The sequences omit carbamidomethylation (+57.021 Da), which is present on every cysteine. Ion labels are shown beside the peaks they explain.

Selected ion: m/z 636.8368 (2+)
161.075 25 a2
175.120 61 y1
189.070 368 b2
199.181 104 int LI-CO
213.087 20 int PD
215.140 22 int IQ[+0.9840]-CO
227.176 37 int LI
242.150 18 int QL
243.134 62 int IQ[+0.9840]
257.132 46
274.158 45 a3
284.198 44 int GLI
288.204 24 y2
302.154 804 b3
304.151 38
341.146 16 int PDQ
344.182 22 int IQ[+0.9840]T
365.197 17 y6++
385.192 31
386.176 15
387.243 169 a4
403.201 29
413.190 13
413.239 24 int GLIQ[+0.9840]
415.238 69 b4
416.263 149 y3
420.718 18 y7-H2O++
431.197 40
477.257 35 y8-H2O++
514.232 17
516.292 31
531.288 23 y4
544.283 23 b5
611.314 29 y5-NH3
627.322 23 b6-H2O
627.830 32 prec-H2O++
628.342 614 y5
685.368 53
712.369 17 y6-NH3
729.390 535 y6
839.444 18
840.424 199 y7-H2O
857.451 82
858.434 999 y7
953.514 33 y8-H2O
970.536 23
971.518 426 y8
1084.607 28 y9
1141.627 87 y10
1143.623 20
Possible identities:
1. MGLIQ[+0.9840]TPDQLR	almost certain, 99%
PTMs: deamidation on Q5
Formula: C54H93N15O18S
Calculated mass: 1271.6544 Da
Intensity explained: 92%
From protein: Tyrosine-protein phosphatase non-receptor type 2 (PTPN2, P17706)
Organism: Homo sapiens
Residues the ladder does not order: none

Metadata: Sample species: Homo sapiens. Protein cleavage by trypsin. The fragments were produced by HCD.